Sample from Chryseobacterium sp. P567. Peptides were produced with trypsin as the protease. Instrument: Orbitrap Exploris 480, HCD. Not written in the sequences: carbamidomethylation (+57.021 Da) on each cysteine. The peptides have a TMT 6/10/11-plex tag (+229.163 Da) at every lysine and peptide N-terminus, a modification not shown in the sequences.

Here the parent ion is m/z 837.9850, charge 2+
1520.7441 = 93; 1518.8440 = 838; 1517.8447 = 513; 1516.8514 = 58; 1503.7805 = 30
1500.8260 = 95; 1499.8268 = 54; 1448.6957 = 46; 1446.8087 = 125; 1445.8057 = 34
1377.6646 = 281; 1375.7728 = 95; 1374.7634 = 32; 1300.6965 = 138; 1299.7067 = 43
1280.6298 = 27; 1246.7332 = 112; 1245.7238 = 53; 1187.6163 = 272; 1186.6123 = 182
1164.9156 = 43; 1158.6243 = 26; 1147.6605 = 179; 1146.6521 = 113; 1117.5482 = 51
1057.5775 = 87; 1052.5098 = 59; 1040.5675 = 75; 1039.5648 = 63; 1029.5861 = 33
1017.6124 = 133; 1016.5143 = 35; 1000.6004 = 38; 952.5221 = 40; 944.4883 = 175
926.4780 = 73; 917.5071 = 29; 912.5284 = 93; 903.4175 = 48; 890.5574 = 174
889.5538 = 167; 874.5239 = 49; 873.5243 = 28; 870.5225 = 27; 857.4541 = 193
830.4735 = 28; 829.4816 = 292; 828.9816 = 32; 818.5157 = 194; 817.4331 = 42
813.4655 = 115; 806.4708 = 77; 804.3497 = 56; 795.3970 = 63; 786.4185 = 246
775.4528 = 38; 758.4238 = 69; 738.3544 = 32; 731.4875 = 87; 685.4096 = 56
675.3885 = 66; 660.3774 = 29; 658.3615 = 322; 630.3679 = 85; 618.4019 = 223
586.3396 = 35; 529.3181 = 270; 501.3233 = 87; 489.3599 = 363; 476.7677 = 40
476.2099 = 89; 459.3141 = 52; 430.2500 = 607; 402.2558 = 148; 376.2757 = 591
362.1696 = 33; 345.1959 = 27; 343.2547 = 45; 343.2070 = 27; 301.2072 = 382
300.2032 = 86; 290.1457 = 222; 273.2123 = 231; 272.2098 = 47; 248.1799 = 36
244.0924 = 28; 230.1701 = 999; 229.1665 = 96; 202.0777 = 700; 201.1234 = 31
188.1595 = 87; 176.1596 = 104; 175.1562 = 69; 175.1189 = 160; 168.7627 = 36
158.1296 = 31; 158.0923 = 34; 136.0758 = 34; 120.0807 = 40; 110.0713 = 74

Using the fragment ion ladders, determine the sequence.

From precursor m/z 837.9850 and charge 2+, the neutral mass comes to 1673.955 Da.

y-ion series, C-terminus onward, starting at 19.018 (water plus a proton):
y1 376.2757: +357.2579 = K(+229.16)
y2 489.3599: +113.0842 = L/I
y3 618.4019: +129.0420 = E
y4 731.4875: +113.0856 = L/I
y5 818.5157: +87.0282 = S
y6 889.5538: +71.0381 = A
y7 1017.6124: +128.0586 = Q
y8 1146.6521: +129.0397 = E
y9 1245.7238: +99.0717 = V
y10 1374.7634: +129.0396 = E
Delta (MH+ - last y): 300.20 = A with the terminal +229.16

From the N-terminus, the b series, with one proton (1.007) as its origin:
b1 301.2072: +300.1999 = A with the terminal +229.16
b2 430.2500: +129.0428 = E
b3 529.3181: +99.0681 = V
b4 658.3615: +129.0434 = E
b5 786.4185: +128.0570 = Q
b6 857.4541: +71.0356 = A
b7 944.4883: +87.0342 = S
b8 1057.5775: +113.0892 = L/I
b9 1186.6123: +129.0348 = E
b10 1299.7067: +113.0944 = L/I
How far from the last b ion to MH+ minus water? 357.25 = K(+229.16)

Peptide match AEVEQASIELK; calc. mass 1673.961 Da. Caveat: nothing in these steps tells L from I.

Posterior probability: 0.99
Interpreted peaks: y1 (376.2757); y2 (489.3599); y3 (618.4019); y4 (731.4875); y5 (818.5157); y6 (889.5538); y7 (1017.6124); y8 (1146.6521); y9 (1245.7238); y10 (1374.7634); b1 (301.2072); b2 (430.2500); b3 (529.3181); b4 (658.3615); b5 (786.4185); b6 (857.4541); b7 (944.4883); b8 (1057.5775); b9 (1186.6123); b10 (1299.7067); b7-H2O (926.4780); b8-H2O (1039.5648); a1 (273.2123); a2 (402.2558); a3 (501.3233); a4 (630.3679); a5 (758.4238); a9 (1158.6243); p-H2O++ (828.9816); p-NH3++ (829.4816); internal-SI (201.1234); cleaved tag (230.1701); y6 isotope (890.5574); b8-H2O isotope (1040.5675)